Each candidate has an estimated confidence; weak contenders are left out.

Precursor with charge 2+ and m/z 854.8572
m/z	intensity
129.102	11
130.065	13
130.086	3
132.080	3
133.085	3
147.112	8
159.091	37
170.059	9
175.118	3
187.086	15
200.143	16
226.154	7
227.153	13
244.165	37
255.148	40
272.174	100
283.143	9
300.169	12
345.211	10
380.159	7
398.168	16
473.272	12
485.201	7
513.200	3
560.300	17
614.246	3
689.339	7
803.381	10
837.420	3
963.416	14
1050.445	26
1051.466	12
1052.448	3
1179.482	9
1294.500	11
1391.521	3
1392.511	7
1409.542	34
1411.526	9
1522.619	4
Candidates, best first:
1. WIDDESC[Carbamidomethyl]NESGATPK	confident, 99%
Elemental formula: C70H105N19O29S; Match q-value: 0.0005; Source protein: Archaemetzincin-2 (Amz2, Q400C8); Location: 314-328; Protein's organism: Mus musculus; Observed mass: 1707.700 Da; Order not shown by the fragments: G11-A12
Matched peaks:
* 129.102 = y1-H2O+
* 130.086 = y1-NH3+
* 147.112 = y1+
* 159.091 = immonium W
* 226.154 = y2-H2O+
* 244.165 = y2+
* 272.174 = a2+
* 300.169 = b2+
* 345.211 = y3+
* 473.272 = y5+
* 560.300 = y6+
* 689.339 = y7+
* 803.381 = y8+
* 963.416 = y9+
* 1050.445 = y10+
* 1179.482 = y11+
* 1294.500 = y12+
* 1391.521 = y13-H2O+
* 1392.511 = y13-NH3+
* 1409.542 = y13+
* 1522.619 = y14+

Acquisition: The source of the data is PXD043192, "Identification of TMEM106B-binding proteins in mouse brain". The origin of the sample is Mus musculus. The sample: material: brain; extract: anti-TMEM106B immunoprecipitate. Cleavage enzyme: trypsin. Acquisition was done on Q Exactive.